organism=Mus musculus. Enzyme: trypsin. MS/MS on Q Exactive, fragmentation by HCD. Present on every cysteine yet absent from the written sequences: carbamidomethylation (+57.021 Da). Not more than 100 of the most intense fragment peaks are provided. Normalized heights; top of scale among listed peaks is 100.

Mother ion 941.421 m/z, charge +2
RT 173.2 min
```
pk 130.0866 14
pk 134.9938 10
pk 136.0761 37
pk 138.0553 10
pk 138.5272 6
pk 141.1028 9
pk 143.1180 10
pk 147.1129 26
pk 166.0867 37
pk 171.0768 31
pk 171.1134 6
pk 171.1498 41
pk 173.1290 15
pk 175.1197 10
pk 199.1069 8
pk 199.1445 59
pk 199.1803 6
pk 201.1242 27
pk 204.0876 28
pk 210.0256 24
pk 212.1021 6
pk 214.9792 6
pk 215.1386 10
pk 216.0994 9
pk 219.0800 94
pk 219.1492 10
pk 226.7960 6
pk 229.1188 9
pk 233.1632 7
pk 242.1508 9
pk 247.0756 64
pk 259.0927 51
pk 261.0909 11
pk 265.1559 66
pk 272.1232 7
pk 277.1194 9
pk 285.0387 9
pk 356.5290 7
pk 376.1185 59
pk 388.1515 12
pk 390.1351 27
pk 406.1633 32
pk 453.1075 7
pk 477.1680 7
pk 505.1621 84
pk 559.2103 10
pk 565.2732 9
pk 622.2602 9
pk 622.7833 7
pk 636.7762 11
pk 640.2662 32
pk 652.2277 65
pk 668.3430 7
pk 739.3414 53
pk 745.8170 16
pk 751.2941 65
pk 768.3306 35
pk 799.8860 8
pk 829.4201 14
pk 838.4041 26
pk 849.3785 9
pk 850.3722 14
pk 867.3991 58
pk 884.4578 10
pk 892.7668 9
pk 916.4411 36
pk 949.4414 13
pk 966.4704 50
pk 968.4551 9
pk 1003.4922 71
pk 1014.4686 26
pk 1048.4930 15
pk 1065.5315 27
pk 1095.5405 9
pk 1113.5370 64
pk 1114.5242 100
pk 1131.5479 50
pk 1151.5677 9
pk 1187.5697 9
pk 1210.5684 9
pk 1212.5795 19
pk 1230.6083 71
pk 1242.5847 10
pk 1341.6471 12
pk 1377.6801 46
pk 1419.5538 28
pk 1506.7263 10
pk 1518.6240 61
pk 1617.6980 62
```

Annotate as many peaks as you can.
166.0867 (y1), 265.1559 (y2), 829.4201 (y8), 1003.4922 (y10), 1131.5479 (y11), 1230.6083 (y12), 1377.6801 (y13), 1506.7263 (y14), 247.0756 (b2), 376.1185 (b3), 505.1621 (b4), 652.2277 (b5), 751.2941 (b6), 1419.5538 (b13), 1518.6240 (b14), 1617.6980 (b15), 1113.5370 (y11-H2O), 1114.5242 (y11-NH3), 850.3722 (b16-NH3²⁺), 219.0800 (a2), 477.1680 (a4), 171.1498 (int. VV-CO), 199.1445 (int. VV), 216.0994 (int. QS), 259.0927 (int. EE), 261.0909 (int. ME), 277.1194 (int. EF), 388.1515 (int. EEF-H2O), 390.1351 (int. MEE), 406.1633 (int. EEF)

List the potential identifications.
DMEEFVQSSGDHGVVVF - 99%